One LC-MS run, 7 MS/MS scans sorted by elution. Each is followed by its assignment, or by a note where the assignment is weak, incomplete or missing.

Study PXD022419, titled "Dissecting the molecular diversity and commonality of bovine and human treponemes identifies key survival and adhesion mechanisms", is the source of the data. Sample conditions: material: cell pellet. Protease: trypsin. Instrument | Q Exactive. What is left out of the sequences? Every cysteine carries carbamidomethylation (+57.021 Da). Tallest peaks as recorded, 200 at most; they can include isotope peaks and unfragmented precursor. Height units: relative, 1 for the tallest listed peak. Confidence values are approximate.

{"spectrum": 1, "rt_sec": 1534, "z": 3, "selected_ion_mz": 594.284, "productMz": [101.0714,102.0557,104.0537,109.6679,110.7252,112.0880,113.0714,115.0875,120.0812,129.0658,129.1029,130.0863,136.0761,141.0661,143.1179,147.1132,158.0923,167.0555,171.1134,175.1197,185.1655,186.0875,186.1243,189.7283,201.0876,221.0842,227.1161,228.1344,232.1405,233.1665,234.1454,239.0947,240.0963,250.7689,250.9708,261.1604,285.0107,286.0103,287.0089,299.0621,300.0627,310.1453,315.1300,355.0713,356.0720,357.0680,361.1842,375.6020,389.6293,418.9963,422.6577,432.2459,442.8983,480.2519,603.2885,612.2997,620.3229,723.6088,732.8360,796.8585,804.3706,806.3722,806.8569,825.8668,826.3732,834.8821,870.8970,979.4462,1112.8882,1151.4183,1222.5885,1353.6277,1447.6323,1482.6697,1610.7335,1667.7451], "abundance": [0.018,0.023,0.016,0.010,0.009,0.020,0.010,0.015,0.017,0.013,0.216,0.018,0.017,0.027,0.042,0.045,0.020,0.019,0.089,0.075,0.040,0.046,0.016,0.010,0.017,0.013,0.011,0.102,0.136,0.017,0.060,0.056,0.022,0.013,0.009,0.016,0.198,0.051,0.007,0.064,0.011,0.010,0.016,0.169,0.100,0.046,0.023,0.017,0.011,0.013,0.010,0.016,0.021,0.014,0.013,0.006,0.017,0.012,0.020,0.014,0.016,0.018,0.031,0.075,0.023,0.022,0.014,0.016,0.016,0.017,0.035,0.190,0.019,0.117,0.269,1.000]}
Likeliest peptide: LGGAEMSRTEEMKEGR
Estimated confidence: 0.99
Calculated monoisotopic mass: 1779.8244 Da
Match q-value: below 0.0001
Residues whose order the peaks leave open: S7-R8, T9-E11, M12-K13
Assignments: y_15 (1667.7451), y_14 (1610.7335), y_11 (1353.6277), y_2 (232.1405), y_12 (1482.6697), b_3 (228.1344), b_2 (171.1134), y_15-NH3 2+ (825.8668), y_1 (175.1197), int(GGA) (186.0875), a_2 (143.1179), y_10 (1222.5885), imm. E (102.0557), y_3 (361.1842), y_15-NH3 2+ isotope (826.3732), y_1-NH3 (158.0923), y_12-H2O 2+ (732.8360), imm. R-NH3 (112.0880), int(GA-CO) (101.0714), int(AE) (201.0876), y_5 (620.3229), y_8 (979.4462), imm. M (104.0537), int(GGAE) (315.1300), y_14-H2O 2+ (796.8585), int(GA) (129.0658), y_5-NH3 (603.2885)

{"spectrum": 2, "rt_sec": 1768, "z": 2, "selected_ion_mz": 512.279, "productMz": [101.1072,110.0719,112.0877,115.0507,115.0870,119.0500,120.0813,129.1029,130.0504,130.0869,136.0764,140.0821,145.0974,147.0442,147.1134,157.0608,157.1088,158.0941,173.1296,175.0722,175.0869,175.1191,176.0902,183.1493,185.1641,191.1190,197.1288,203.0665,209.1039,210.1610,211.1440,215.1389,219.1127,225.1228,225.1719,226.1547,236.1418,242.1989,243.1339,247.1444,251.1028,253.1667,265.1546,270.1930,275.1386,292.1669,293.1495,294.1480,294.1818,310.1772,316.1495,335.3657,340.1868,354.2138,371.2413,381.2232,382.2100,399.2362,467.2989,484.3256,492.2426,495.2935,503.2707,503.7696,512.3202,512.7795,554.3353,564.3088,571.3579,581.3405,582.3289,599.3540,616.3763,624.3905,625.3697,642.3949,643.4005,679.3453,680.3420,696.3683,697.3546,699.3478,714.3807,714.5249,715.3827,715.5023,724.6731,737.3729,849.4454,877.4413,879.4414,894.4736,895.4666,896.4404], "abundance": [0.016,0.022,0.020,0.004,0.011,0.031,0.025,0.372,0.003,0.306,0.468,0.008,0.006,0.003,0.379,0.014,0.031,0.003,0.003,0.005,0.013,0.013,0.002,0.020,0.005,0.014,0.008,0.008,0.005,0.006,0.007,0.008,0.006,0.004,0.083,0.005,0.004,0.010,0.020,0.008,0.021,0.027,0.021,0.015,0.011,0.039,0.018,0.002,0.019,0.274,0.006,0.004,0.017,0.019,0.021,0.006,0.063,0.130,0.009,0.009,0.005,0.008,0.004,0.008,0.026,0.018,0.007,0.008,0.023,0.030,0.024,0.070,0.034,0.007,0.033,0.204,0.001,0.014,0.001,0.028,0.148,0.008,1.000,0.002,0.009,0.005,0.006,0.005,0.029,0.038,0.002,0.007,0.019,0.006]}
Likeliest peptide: RIELSDYK
Estimated confidence: 0.99
Calculated monoisotopic mass: 1022.5397 Da
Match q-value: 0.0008
Residues whose order the peaks leave open: R1-I2, L4-S5
Assignments: b_6 (714.3807), imm. Y (136.0764), y_1 (147.1134), y_1-H2O (129.1029), y_1-NH3 (130.0869), y_2 (310.1772), b_6-NH3 (697.3546), b_3 (399.2362), b_5 (599.3540), b_3-NH3 (382.2100), y_2-H2O (292.1669), b_7 (877.4413), b_5-H2O (581.3405), y_7-H2O (849.4454), b_6-H2O (696.3683), b_2-NH3 (253.1667), b_5-NH3 (582.3289), a_5 (571.3579), a_3 (371.2413), int(IE) (243.1339), imm. R-NH3 (112.0877), y_2-NH3 (293.1495), imm. K (101.1072), b_2 (270.1930), a_2 (242.1989), b_6 isotope (715.3827), int(IE-CO) (215.1389), b_4-NH3 (495.2935), int(SD) (203.0665), prec-NH3 2+ (503.7696), int(LSD) (316.1495), b_3-H2O (381.2232), int(SD-CO) (175.0722), int(IE-H2O) (225.1228), prec-H2O 2+ (503.2707)

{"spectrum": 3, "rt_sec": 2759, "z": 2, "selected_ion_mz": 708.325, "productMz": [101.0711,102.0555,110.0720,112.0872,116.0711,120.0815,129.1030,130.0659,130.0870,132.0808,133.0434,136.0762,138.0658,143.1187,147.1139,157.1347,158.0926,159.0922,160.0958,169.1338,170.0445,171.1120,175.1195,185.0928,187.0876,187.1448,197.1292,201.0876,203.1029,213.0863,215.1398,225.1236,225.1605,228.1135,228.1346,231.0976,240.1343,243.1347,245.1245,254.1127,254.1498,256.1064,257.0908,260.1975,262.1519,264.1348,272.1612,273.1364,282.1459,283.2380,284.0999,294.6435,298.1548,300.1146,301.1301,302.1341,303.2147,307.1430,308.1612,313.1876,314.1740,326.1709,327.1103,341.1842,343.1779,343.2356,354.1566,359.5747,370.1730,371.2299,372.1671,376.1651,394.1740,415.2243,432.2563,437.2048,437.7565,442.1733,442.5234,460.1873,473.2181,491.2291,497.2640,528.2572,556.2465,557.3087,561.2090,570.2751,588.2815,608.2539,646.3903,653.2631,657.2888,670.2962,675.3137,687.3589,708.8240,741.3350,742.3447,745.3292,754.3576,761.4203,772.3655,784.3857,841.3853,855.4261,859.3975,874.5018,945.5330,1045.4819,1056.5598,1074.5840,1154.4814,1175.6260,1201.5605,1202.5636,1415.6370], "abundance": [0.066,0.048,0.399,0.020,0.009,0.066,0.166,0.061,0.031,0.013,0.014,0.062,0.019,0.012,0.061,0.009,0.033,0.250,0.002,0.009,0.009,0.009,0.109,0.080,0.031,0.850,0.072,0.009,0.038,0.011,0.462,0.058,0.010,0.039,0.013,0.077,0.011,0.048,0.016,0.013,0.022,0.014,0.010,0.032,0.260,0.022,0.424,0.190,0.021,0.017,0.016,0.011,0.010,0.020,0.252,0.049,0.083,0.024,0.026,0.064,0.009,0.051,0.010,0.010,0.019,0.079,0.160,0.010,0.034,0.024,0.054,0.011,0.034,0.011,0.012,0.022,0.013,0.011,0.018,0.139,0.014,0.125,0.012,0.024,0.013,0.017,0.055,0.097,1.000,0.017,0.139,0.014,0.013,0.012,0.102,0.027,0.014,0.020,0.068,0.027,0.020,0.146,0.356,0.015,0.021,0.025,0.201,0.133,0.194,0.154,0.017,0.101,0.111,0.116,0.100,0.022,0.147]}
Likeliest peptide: CREDLAFFDSR
Estimated confidence: 0.90
Calculated monoisotopic mass: 1414.6299 Da
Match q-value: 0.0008
Residues whose order the peaks leave open: C1-D4, F7-D9
Assignments: y_2 (262.1519), prec (1415.6370), b_9 (1154.4814), y_1 (175.1195), y_6 (742.3447), imm. F (120.0815), b_4 (561.2090), imm. E (102.0555), y_1-NH3 (158.0926), b_6 (745.3292), y_7 (855.4261), b_2-NH3 (300.1146), imm. R-NH3 (112.0872), y_2-NH3 (245.1245), a_1 (133.0434)

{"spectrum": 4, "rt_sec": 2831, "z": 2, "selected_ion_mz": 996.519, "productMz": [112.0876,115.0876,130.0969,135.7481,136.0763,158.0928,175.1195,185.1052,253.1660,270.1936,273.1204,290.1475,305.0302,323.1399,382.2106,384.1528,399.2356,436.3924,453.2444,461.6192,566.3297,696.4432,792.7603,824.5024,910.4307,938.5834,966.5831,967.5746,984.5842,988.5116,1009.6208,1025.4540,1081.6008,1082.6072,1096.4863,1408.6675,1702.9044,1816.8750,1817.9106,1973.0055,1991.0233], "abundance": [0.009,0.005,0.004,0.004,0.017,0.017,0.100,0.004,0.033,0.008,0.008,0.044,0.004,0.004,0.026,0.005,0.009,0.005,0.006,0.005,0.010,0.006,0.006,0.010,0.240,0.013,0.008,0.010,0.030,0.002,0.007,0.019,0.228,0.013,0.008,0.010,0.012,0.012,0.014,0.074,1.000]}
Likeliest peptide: IRELAVQASNGIYSAEDR
Estimated confidence: 0.60
Assignments: y_8 (910.4307), y_1 (175.1195), y_2 (290.1475), b_2-NH3 (253.1660), b_3-NH3 (382.2106), imm. Y (136.0763), y_1-NH3 (158.0928), b_17 (1817.9106), b_5-NH3 (566.3297), b_3 (399.2356), imm. R-NH3 (112.0876), b_2 (270.1936), y_2-NH3 (273.1204)

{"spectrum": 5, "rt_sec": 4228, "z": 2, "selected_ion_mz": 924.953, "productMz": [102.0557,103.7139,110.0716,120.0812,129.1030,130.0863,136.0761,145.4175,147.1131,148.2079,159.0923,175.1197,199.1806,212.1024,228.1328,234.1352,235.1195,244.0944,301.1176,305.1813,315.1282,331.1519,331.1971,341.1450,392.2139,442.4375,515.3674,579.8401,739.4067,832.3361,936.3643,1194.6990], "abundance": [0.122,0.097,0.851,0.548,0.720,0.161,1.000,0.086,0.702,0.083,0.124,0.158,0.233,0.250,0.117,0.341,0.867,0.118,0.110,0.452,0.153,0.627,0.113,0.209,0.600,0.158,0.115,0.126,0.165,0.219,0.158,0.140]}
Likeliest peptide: HPNEAWDFIAYISSAK
Estimated confidence: 0.90
Calculated monoisotopic mass: 1847.8842 Da
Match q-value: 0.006
Residues whose order the peaks leave open: H1-P2, N3-I9, A10-I12, S14-A15
Assignments: imm. Y (136.0761), b_2 (235.1195), imm. H (110.0716), y_1-H2O (129.1030), y_1 (147.1131), b_3-H2O (331.1519), y_4 (392.2139), imm. F (120.0812), y_3 (305.1813), int(PN) (212.1024), b_7-H2O (832.3361), int(PNE) (341.1450), y_7 (739.4067), y_1-NH3 (130.0863), int(NEA) (315.1282), imm. W (159.0923), imm. E (102.0557), int(NE) (244.0944)

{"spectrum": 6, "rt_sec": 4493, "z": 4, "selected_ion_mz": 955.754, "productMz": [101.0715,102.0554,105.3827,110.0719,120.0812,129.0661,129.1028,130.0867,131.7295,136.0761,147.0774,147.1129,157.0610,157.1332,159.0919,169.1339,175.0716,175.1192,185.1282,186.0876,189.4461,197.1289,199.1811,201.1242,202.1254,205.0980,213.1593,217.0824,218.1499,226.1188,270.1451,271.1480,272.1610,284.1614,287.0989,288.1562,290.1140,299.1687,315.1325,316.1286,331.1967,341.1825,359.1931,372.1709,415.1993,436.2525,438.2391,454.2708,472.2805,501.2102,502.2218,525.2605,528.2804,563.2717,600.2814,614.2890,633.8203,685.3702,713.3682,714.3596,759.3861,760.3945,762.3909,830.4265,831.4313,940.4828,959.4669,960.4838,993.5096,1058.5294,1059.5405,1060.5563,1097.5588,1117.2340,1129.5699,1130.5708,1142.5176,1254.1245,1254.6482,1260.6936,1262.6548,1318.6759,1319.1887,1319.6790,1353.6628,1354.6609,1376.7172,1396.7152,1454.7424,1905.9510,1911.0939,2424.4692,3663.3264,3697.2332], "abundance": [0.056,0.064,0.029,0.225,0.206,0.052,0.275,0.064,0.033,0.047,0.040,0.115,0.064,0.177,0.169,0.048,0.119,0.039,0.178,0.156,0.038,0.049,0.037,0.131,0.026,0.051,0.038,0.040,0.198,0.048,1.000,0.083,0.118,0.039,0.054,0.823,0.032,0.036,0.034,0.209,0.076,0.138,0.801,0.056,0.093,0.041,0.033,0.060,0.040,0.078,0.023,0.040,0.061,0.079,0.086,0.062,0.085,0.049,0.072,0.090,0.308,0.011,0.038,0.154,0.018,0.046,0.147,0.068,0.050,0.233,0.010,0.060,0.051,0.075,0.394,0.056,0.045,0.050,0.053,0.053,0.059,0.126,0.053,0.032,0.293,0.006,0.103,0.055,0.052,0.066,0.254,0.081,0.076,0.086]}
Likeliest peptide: SSLAIGQWEVILNSSSKNPVSVAVSHAVEAPVSEEAK
Estimated confidence: 0.90
Calculated monoisotopic mass: 3818.9690 Da
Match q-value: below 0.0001
Residues whose order the peaks leave open: G6-I11, L12-V22, A23-V24, P31-V32, S33-E35
Assignments: b_3-H2O (270.1451), b_3 (288.1562), b_4 (359.1931), y_11 (1129.5699), y_7 (759.3861), y_13 (1353.6628), y_1-H2O (129.1028), y_10 (1058.5294), imm. H (110.0719), int(WE) (316.1286), y_2 (218.1499), int(LA) (185.1282), int(LA-CO) (157.1332), imm. W (159.0919), int(GQ) (186.0876), y_8 (830.4265), y_9 (959.4669), b_4-H2O (341.1825), y_2-NH3 (201.1242), y_26 2+ (1318.6759), b_2 (175.0716), int(SLA) (272.1610), y_1 (147.1129), int(WEV) (415.1993), y_12 2+ (633.8203), b_3-H2O isotope (271.1480), y_5 (563.2717), int(GQWE) (501.2102), a_4 (331.1967), y_1-NH3 (130.0867), b_2-H2O (157.0610), imm. E (102.0554), int(WEVI) (528.2804), b_5-H2O (454.2708), y_11 isotope (1130.5708), imm. Q (101.0715), y_26 2+ isotope (1319.1887), int(PV) (197.1289), int(PV-CO) (169.1339), b_5 (472.2805), a_2 (147.0774), int(SE) (217.0824), int(PVS) (284.1614), y_15 2+ (762.3909), int(VI) (213.1593), y_26 2+ 2nd isotope (1319.6790), y_2-NH3 isotope (202.1254), y_8 isotope (831.4313), y_7 isotope (760.3945), y_10 isotope (1059.5405), y_13 isotope (1354.6609)

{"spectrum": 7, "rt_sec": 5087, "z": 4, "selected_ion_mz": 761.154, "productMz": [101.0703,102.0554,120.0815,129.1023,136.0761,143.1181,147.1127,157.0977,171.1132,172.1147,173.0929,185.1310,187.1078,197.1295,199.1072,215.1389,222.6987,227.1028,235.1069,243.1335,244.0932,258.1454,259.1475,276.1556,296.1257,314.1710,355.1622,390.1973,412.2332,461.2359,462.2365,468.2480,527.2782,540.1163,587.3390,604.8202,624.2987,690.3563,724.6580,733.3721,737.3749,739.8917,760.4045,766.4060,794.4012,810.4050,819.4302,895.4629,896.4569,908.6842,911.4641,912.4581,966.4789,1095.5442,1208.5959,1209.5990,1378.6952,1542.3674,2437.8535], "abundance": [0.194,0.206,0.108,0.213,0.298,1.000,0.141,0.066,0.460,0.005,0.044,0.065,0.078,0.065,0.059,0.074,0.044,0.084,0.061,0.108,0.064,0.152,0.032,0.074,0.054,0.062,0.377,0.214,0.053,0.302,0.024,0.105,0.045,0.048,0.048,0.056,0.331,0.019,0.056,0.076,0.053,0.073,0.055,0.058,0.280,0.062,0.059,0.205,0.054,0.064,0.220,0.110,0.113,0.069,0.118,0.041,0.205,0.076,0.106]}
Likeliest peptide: GLSPEQLPWKDLGVDVVIEATGIYANEK
Estimated confidence: 0.90
Calculated monoisotopic mass: 3040.5757 Da
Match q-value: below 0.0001
Residues whose order the peaks leave open: G1-L2, P4-V17
Assignments: a_2 (143.1181), b_2 (171.1132), int(PEQ) (355.1622), y_5 (624.2987), y_4 (461.2359), imm. Y (136.0761), y_7 (794.4012), y_3 (390.1973), y_1-H2O (129.1023), imm. E (102.0554), y_8 (895.4629), imm. Q (101.0703), b_3 (258.1454), y_1 (147.1127), y_11 (1208.5959), y_9 (966.4789), int(IE) (243.1335), int(PEQL) (468.2480), int(PE) (227.1028), int(IE-CO) (215.1389), y_2 (276.1556), y_10 (1095.5442), int(GV) (157.0977), int(NE) (244.0932), int(VDV) (314.1710), int(YA) (235.1069), int(PE-CO) (199.1072), y_11 2+ (604.8202), int(PWK) (412.2332), y_6 (737.3749), int(AT) (173.0929), y_11 isotope (1209.5990), b_3 isotope (259.1475), int(IYAN) (462.2365), b_2 isotope (172.1147)